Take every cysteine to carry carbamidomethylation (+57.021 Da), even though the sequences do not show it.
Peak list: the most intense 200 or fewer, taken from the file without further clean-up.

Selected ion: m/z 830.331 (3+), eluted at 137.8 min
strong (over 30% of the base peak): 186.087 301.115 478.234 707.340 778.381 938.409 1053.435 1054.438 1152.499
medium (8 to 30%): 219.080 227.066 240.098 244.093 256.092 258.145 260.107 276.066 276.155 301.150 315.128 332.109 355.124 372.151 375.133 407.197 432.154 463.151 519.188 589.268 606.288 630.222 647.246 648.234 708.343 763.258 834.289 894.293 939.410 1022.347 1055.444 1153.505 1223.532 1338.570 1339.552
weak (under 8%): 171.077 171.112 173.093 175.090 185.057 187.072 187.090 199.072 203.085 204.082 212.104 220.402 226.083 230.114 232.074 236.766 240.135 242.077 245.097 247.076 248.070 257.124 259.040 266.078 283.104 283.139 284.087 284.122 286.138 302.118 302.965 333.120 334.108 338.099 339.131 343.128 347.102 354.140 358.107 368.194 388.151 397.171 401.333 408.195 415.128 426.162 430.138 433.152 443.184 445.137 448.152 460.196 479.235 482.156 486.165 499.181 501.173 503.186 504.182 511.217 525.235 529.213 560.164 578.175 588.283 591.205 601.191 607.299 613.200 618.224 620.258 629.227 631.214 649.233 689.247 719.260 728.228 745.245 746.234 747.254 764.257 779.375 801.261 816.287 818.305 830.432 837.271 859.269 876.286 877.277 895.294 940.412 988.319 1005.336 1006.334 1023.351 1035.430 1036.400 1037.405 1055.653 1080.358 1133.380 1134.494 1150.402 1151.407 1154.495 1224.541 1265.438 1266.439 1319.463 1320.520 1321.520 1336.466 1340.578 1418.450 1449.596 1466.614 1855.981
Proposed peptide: NADMSEDMQQDAVDCATQAMEK via the M+1 peak
Chance of being right: 90%
PTMs: only the fixed ones
Protein: Dynein light chain 2, cytoplasmic (DYNLL2, Q96FJ2)
Species: Homo sapiens
Stretches of unproven order: N1-A2, E21-K22
Ions assigned: 1053.435 y9, 186.087 b2, 301.115 b3, 707.340 y6, 1054.438 y9 isotope, 938.409 y8, 478.234 y4, 1152.499 y10, 778.381 y7, 244.093 int(QD), 763.258 b7, 407.197 y3, 276.155 y2, 432.154 b4, 606.288 y5, 258.145 y2-H2O, 939.410 y8 isotope, 1153.505 y10 isotope, 1055.444 y9 2nd isotope, 1223.532 y11, 589.268 y5-NH3, 708.343 y6 isotope, 276.066 int(DC), 648.234 b6, 894.293 b8, 1338.570 y12, 519.188 b5, 332.109 int(SED), 372.151 int(QQD), 630.222 b6-H2O, 1022.347 b9, 375.133 int(DMQ), 219.080 int(MS), 260.107 int(MQ), 315.128 int(QDA), 463.151 int(DMSE), 301.150 int(ATQ), 877.277 b8-NH3, 1035.430 y9-H2O, 764.257 b7 isotope, 247.076 int(DM), 448.152 int(DCAT), 1336.466 b12, 230.114 int(TQ), 479.235 y4 isotope, 876.286 b8-H2O, 1036.400 y9-NH3, 501.173 b5-H2O, 1266.439 b11 isotope, 347.102 int(DCA), 745.245 b7-H2O, 257.124 int(QQ), 588.283 y5-H2O, 631.214 b6-NH3, 415.128 b4-NH3, 746.234 b7-NH3, 284.087 b3-NH3, 1224.541 y11 isotope, 187.072 int(AD), 232.074 int(CA), 940.412 y8 2nd isotope, 283.104 b3-H2O, 283.139 int(ATQ-H2O), 1449.596 y13-NH3, 1005.336 b9-NH3, 1319.463 b12-NH3, 1265.438 b11, 334.108 int(DMS), 1151.407 b10 isotope, 248.070 int(DC-CO), 1006.334 b9-NH3 isotope, 1466.614 y13, 187.090 b2 isotope, 1133.380 b10-NH3, 1037.405 y9-NH3 isotope, 203.085 int(AM), 895.294 b8 isotope, 1150.402 b10, 212.104 int(TQ-H2O), 1134.494 y10-H2O, 245.097 int(QD) isotope, 286.138 int(DAV), 649.233 b6 isotope, 171.112 int(AV), 302.118 b3 isotope, 1023.351 b9 isotope, 175.090 int(AM-CO), 204.082 int(CA-CO), 173.093 int(AT)

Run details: The biological source of the sample is Homo sapiens. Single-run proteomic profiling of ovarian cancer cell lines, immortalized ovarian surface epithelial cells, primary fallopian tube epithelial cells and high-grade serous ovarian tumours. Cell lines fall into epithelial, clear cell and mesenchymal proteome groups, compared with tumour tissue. The sample: material: cell line; strain: OVCAR3. Digestion enzyme: trypsin. Fragment ions were generated by HCD.